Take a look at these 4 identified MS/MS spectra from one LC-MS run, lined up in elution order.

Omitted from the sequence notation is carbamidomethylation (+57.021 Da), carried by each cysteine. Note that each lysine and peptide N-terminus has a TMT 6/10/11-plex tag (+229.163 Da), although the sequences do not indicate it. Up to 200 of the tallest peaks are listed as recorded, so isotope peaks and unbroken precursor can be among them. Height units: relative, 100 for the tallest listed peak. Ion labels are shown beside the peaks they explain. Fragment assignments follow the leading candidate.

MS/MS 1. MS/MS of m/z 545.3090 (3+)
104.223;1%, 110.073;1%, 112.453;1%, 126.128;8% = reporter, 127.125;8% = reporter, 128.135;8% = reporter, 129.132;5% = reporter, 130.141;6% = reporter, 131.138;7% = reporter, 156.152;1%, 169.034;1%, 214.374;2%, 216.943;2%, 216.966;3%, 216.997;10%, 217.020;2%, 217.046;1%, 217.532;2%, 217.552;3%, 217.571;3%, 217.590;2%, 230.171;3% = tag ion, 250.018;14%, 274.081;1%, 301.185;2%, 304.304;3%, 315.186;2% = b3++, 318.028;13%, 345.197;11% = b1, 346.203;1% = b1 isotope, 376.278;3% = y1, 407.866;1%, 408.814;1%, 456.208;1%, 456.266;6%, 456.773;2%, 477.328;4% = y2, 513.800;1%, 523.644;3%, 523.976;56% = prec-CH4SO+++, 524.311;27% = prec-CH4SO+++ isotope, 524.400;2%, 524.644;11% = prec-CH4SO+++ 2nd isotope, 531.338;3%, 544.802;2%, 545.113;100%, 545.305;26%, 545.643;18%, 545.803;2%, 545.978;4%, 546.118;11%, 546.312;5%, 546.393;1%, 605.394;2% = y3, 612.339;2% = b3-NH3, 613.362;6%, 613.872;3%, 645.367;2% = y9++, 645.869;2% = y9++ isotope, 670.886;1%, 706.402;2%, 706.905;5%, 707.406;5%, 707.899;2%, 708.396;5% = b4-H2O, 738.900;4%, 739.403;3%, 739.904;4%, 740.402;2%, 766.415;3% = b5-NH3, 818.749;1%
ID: DQRPGM(+15.99)VQTK
Match probability: 98%
Share of listed intensity explained: 37%
Source protein: Receptor-type tyrosine-protein phosphatase N2 (Ptprn2, Q63475)
Stretches of unproven order: Q2-R3, P4-V7

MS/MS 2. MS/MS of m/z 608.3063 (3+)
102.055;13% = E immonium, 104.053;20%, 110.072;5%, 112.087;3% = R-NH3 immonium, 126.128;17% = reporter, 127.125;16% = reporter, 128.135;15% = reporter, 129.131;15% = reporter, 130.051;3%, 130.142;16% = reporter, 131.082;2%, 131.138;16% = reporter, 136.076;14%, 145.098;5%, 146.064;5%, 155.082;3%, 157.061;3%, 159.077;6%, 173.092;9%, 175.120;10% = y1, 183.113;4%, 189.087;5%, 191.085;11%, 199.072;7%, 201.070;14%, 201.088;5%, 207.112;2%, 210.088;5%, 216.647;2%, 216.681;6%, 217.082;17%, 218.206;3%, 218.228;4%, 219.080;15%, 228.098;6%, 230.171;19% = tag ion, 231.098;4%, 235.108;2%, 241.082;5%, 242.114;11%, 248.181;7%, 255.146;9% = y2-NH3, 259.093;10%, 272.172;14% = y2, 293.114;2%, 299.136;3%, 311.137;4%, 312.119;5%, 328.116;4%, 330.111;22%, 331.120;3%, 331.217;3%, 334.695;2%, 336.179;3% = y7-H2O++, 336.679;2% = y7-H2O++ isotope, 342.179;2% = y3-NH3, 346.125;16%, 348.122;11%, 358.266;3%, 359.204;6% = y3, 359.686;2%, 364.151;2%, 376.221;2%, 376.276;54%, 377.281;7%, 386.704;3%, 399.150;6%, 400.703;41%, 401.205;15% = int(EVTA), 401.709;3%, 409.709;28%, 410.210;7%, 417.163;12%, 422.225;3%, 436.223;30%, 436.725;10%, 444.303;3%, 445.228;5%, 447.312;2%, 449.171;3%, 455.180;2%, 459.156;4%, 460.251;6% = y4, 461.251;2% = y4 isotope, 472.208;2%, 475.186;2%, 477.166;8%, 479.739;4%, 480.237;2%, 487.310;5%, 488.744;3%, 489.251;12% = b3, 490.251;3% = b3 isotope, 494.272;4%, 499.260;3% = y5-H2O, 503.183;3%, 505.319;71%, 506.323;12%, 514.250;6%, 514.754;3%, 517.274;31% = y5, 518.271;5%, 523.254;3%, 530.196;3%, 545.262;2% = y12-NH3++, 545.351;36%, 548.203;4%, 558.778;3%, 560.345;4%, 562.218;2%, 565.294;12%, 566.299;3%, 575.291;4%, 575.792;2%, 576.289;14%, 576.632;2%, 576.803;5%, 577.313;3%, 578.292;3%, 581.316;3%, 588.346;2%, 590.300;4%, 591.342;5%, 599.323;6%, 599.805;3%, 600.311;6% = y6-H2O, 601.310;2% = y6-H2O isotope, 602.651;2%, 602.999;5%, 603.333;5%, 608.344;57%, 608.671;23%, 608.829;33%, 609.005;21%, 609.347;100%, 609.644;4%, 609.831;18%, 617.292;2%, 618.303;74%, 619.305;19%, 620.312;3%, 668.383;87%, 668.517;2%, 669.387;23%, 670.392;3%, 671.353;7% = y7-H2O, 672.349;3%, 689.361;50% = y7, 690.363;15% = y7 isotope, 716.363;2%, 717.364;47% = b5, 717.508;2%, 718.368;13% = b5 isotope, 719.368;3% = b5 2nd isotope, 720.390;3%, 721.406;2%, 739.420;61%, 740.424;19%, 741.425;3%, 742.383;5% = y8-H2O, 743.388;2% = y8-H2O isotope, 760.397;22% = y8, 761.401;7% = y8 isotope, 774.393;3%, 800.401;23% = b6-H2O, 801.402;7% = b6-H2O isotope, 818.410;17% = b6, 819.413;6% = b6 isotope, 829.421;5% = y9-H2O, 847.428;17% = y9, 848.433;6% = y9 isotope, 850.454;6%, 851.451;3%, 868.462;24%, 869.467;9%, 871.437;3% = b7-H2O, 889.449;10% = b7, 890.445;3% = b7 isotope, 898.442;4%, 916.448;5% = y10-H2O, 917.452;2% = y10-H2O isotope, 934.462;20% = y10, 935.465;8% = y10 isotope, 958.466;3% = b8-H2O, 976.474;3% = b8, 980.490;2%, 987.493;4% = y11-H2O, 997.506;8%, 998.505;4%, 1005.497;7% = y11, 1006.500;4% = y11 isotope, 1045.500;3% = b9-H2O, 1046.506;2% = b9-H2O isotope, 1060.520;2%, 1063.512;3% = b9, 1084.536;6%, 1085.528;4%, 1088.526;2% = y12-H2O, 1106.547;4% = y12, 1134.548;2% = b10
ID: GSDEVTASSAATGTSPR
Match probability: 99%
Share of listed intensity explained: 29%
Source protein: Calpastatin (Cast, P27321)
Stretches of unproven order: G1-D3, E4-V5, A11-T12

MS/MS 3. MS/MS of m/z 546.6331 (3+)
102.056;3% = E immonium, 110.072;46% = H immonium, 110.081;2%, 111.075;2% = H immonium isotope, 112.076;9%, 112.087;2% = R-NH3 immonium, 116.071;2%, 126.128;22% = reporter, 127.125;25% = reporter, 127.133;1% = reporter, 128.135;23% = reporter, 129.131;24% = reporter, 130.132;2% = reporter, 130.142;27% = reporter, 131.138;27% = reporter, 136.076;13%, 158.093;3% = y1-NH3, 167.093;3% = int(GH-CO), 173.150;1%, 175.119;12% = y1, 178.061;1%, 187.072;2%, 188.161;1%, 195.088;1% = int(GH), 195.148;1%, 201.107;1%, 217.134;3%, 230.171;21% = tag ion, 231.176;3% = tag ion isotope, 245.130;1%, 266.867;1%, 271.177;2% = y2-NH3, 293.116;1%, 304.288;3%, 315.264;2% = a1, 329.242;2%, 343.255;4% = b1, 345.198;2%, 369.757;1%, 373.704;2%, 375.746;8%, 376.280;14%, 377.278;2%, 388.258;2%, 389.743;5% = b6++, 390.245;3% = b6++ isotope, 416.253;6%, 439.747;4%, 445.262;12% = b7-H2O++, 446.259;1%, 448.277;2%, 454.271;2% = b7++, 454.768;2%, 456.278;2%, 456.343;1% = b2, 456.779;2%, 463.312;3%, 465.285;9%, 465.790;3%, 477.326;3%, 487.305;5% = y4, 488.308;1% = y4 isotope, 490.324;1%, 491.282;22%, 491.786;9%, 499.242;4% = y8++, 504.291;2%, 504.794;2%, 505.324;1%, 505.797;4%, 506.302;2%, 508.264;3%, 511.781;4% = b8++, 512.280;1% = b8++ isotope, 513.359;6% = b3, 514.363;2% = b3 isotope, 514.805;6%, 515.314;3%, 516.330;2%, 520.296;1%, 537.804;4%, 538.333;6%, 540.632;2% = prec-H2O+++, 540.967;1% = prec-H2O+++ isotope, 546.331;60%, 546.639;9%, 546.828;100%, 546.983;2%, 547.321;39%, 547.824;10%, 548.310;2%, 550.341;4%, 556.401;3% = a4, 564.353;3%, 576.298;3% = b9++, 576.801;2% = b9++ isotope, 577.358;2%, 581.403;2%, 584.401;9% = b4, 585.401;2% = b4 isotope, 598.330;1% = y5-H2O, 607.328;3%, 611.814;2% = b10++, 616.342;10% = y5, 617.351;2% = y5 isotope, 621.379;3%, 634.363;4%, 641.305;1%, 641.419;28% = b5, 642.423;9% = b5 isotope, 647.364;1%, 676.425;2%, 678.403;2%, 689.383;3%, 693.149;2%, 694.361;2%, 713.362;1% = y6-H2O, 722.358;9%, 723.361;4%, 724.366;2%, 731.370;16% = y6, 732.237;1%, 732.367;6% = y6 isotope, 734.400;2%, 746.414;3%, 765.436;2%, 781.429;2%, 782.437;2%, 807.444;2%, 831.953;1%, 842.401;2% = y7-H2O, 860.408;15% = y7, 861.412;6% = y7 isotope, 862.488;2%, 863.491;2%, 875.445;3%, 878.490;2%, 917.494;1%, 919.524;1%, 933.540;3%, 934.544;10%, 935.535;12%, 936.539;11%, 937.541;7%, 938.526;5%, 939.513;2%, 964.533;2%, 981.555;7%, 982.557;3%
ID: LLGAGHEDEAQLR
Match probability: 99%
Share of listed intensity explained: 44%
Source protein: Sharpin (Sharpin, Q9EQL9)
Stretches of unproven order: Q11-L12

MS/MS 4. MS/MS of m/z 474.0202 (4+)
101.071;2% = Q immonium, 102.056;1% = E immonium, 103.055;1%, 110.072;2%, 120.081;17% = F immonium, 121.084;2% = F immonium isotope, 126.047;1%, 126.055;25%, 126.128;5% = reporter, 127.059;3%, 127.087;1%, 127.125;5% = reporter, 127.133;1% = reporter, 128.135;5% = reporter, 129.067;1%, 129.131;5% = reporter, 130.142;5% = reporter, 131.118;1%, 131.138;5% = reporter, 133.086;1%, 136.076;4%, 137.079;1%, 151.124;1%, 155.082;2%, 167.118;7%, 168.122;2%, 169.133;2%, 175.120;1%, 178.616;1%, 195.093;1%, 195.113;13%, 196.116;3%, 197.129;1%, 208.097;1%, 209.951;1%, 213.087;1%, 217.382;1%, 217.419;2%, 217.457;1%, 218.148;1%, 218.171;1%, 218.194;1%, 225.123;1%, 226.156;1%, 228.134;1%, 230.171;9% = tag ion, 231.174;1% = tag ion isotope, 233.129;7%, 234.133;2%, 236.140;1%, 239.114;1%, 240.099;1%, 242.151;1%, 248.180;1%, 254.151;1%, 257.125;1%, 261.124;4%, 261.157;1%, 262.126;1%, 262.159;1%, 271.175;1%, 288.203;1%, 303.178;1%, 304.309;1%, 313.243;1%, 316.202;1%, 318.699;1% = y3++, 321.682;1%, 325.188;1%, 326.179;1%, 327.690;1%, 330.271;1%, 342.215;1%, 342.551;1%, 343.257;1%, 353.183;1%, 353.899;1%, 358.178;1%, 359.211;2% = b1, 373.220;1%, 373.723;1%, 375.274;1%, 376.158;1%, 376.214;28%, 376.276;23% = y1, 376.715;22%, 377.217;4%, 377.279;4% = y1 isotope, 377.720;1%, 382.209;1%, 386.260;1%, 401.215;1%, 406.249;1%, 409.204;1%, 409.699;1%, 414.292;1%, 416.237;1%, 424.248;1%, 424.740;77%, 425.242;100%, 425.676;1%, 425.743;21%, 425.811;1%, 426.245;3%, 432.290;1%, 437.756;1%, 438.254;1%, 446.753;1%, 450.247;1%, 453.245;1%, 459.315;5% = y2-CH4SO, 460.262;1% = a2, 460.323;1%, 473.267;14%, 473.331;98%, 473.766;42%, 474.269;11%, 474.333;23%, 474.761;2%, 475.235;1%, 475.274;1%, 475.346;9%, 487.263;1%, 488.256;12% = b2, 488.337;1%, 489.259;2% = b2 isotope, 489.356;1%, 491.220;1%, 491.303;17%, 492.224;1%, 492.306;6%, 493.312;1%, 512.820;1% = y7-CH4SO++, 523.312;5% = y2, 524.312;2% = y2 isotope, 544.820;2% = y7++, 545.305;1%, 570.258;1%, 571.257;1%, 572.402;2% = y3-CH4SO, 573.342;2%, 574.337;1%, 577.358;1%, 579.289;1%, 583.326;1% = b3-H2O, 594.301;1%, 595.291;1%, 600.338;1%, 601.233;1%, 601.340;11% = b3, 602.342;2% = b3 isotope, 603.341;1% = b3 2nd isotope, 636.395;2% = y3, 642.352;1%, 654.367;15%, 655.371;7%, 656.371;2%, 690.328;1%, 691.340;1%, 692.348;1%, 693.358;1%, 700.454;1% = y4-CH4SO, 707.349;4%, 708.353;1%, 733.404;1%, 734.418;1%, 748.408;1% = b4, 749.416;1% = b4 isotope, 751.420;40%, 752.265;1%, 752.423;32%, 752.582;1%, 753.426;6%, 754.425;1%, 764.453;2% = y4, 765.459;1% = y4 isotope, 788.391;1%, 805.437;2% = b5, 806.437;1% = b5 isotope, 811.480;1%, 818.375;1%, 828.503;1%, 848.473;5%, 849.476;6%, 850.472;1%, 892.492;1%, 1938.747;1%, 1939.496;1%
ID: EEIFGPVQQIM(+15.99)K
Match probability: 99%
Share of listed intensity explained: 16%
Stretches of unproven order: P6-Q8

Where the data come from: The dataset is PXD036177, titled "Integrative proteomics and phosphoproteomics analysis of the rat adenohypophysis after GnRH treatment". organism=Rattus norvegicus. Conditions of this sample: material: adenohypophysis; multiplexed conditions: negative control and GnRH (gonadorelin) treated. The digesting enzyme was trypsin. Tandem mass spectra were obtained on Q Exactive HF by means of HCD fragmentation.